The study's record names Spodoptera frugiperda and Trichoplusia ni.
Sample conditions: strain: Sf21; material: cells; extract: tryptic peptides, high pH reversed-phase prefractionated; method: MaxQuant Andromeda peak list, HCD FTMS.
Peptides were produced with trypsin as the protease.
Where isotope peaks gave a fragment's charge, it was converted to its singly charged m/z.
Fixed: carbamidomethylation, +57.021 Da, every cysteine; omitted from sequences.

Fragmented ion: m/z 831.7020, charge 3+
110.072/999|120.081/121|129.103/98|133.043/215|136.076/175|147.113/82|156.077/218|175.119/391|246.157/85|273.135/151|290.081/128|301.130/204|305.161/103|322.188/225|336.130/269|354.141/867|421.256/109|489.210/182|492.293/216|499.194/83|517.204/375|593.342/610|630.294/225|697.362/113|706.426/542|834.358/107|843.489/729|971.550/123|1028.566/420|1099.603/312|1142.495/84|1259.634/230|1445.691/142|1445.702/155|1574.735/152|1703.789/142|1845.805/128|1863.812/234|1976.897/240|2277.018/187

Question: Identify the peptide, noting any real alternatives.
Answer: TDHYLCEEGECAGQHLTAVFR, probability 99%

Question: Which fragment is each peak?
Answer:
H immonium 110.072
F immonium 120.081
C(cam) immonium 133.043
Y immonium 136.076
y1 175.119
int HY-CO 273.135
int CE 290.081
int HY 301.130
y2-NH3 305.161
y2 322.188
b3-H2O 336.130
b3 354.141
y3 421.256
a4 489.210
y4 492.293
b4-H2O 499.194
b4 517.204
y5 593.342
b5 630.294
y6 706.426
y7 843.489
y8 971.550
y9 1028.566
y10 1099.603
y11 1259.634
y13 1445.691
y14 1574.735
y15 1703.789
y16-H2O 1845.805
y16 1863.812
y17 1976.897
y19 2277.018

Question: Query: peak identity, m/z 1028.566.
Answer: The identity of the m/z 1028.566 peak is y9: the last 9 residues (GQHLTAVFR), charge 1+.